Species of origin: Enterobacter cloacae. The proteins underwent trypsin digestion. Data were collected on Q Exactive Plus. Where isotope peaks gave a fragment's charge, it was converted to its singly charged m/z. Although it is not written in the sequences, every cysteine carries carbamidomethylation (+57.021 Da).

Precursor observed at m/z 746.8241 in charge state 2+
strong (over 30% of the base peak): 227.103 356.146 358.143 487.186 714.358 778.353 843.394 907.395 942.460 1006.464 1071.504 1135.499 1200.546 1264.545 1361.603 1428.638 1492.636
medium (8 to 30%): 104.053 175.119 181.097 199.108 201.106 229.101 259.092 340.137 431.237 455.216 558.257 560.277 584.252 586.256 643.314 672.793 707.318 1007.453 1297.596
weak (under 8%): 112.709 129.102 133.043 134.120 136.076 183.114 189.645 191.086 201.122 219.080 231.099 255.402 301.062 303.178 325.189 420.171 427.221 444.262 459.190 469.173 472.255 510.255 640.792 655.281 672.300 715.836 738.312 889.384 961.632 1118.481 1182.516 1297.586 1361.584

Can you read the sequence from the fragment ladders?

Precursor m/z 746.8241, charge 2+, neutral mass 1491.634 Da.

y ladder, starting at 19.018 for water plus a proton, read from the C-terminus:
y1 175.119: +156.101 = R
y2 303.178: +128.059 = Q
y3 431.237: +128.059 = Q
y4 560.277: +129.040 = E
y5 707.318: +147.041 = M(+15.99)
y6 778.353: +71.035 = A
y7 907.395: +129.042 = E
y8 1006.464: +99.069 = V
y9 1135.499: +129.035 = E
y10 1264.545: +129.046 = E
y11 1361.603: +97.058 = P
MH+ exceeds the last y ion by 131.04, corresponding to M

In the b series, reading runs from the N-terminus and begins at a proton (1.007):
b2 229.101: +228.094 = tentatively D + L/I, or E + V, or M + P, or N + N, order unknown
b3 358.143: +129.042 = E
b4 487.186: +129.043 = E
b5 586.256: +99.070 = V

The spectrum matches MPEEVEAM[Oxidation]EQQR, whose calculated mass is 1491.633 Da.

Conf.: secure, 99%
Annotation: 907.40 is y7; 1361.60 is y11; 843.39 is y7-CH4SO; 778.35 is y6; 1492.64 is prec; 356.15 is int PEE; 1135.50 is y9; 227.10 is int PE; 1264.55 is y10; 1071.50 is y9-CH4SO; 942.46 is y8-CH4SO; 1006.46 is y8; 487.19 is b4; 358.14 is b3; 1200.55 is y10-CH4SO; 714.36 is y6-CH4SO; 455.22 is int PEEV; 104.05 is imm M; 1297.60 is y11-CH4SO; 201.11 is a2; 199.11 is int PE-CO; 175.12 is y1; 707.32 is y5; 229.10 is b2; 560.28 is y4; 558.26 is a5; 431.24 is y3; 586.26 is b5; 672.79 is y11-NH3++; 259.09 is int EE; 643.31 is y5-CH4SO; 340.14 is b3-H2O; 889.38 is y7-H2O; 303.18 is y2; 459.19 is a4; 672.30 is y11-H2O++; 231.10 is int EE-CO; 738.31 is prec-NH3++; 1118.48 is y9-NH3; 469.17 is b4-H2O; 191.09 is int AM[Oxidation]-CO; 219.08 is int AM[Oxidation]